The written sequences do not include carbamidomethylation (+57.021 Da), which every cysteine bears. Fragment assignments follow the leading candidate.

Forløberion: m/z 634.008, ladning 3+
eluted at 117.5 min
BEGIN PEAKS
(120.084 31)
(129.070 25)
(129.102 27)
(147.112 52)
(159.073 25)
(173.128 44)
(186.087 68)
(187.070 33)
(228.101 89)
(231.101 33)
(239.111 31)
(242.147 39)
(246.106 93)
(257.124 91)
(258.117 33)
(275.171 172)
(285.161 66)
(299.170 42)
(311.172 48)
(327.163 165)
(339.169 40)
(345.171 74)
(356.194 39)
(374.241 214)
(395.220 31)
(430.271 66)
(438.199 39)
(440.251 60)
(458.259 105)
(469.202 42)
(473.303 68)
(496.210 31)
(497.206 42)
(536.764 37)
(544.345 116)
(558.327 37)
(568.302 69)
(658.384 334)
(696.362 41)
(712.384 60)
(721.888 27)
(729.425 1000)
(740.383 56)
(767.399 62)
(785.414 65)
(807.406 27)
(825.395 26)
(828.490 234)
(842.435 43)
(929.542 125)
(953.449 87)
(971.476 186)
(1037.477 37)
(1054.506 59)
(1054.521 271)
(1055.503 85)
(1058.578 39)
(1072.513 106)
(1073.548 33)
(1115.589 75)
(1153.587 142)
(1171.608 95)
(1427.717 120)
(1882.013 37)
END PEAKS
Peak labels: [(147.112, "y1"), (275.171, "y3"), (374.241, "y4"), (473.303, "y5"), (544.345, "y6"), (658.384, "y7"), (729.425, "y8"), (828.490, "y9"), (929.542, "y10"), (1058.578, "y11"), (1115.589, "y12"), (721.888, "y15(2+)"), (246.106, "b3"), (345.171, "b4"), (458.259, "b5"), (785.414, "b8"), (842.435, "b9"), (971.476, "b10"), (1072.513, "b11"), (1171.608, "b12"), (1427.717, "b15"), (129.102, "y1-18"), (228.101, "b3-18"), (327.163, "b4-18"), (440.251, "b5-18"), (568.302, "b6-18"), (696.362, "b7-18"), (767.399, "b8-18"), (825.395, "b9-17"), (1054.521, "b11-18"), (1055.503, "b11-17"), (1153.587, "b12-18"), (186.087, "internal AN"), (187.070, "internal GE"), (242.147, "internal LQ"), (257.124, "internal QQ"), (356.194, "internal VANA")]
Top candidate: TGSVLQQAGETVANAVVGAK
Reliability: firm
Other possibilities: none
Mods: none
Formula: C80H138N24O29
Calculated mass: 1899.0062 Da
Explained intensity: 80%
Backbone bonds with an ion: 14 of 19
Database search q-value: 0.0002
Residues whose order the peaks leave open: T1-S3, Q6-A8, G18-A19

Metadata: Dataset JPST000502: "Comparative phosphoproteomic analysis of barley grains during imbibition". Sample conditions: organism: Hordeum vulgare; strain: Golden Promise; material: embryo; extract: phosphopeptide enrichment (HAMMOC, titania). The protease used was trypsin. MS/MS acquired on TripleTOF 5600.